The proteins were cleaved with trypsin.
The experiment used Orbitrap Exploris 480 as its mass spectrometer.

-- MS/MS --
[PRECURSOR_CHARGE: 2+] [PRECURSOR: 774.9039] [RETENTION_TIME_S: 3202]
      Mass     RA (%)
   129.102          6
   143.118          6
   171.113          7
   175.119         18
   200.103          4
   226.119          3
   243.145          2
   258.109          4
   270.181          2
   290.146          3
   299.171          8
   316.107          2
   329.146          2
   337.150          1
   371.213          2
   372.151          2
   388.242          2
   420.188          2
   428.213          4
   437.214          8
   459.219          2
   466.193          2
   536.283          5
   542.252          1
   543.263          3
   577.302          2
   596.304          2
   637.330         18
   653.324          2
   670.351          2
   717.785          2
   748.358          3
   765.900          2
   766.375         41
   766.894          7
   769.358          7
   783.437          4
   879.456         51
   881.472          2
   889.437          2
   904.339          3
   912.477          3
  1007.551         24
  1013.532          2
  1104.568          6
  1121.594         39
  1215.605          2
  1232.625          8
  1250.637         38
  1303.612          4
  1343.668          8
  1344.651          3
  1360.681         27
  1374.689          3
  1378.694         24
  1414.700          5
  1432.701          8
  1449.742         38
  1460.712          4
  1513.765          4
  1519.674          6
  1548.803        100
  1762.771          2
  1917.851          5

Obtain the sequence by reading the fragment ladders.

The precursor sits at m/z 774.9039 with charge 2+, so the neutral mass is 1547.793 Da.

y ladder from the C-terminus, baseline water + proton = 19.018:
y1 175.119: +156.101 = R
y2 290.146: +115.027 = D
y3 437.214: +147.068 = F
y4 536.283: +99.069 = V
y5 637.330: +101.047 = T
y6 766.375: +129.045 = E
y7 879.456: +113.081 = L/I
y8 1007.551: +128.095 = K
y9 1121.594: +114.043 = N
y10 1250.637: +129.043 = E
y11 1378.694: +128.057 = Q
y12 1449.742: +71.048 = A
Whole peptide (MH+) minus the last y ion: 99.06 = V

The b series goes from the N-terminus, and its starting value is a proton (1.007):
b2 171.113: +170.106 = a mass that would fit A + V, or G + L/I
b3 299.171: +128.058 = Q
b4 428.213: +129.042 = E
b5 542.252: +114.039 = N
b6 670.351: +128.099 = K
b7 783.437: +113.086 = L/I
b8 912.477: +129.040 = E
b9 1013.532: +101.055 = T
b? 1374.689: +361.157 = a gap, not read here
The gap from the last b ion to the whole peptide (MH+, less water) is 156.10, which corresponds to R

Peptide matched to the spectrum: VAQENKLETVFDR, computed mass 1547.794 Da. The masses do not tell L from I, so that choice is not read from the ladders.

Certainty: very strong, 99%
Peak identities:
175.12  y1
290.15  y2
437.21  y3
536.28  y4
637.33  y5
766.38  y6
879.46  y7
1007.55  y8
1121.59  y9
1250.64  y10
1378.69  y11
1449.74  y12
171.11  b2
299.17  b3
428.21  b4
542.25  b5
670.35  b6
783.44  b7
912.48  b8
1013.53  b9
1374.69  b12
420.19  y3-NH3
748.36  y6-H2O
1104.57  y9-NH3
1232.63  y10-H2O
1360.68  y11-H2O
1432.70  y12-NH3
653.32  b6-NH3
143.12  a2
765.90  precursor-H2O 2+
1548.80  precursor
200.10  internal AQ
243.15  internal NK
258.11  internal QE
329.15  internal AQE
372.15  internal QEN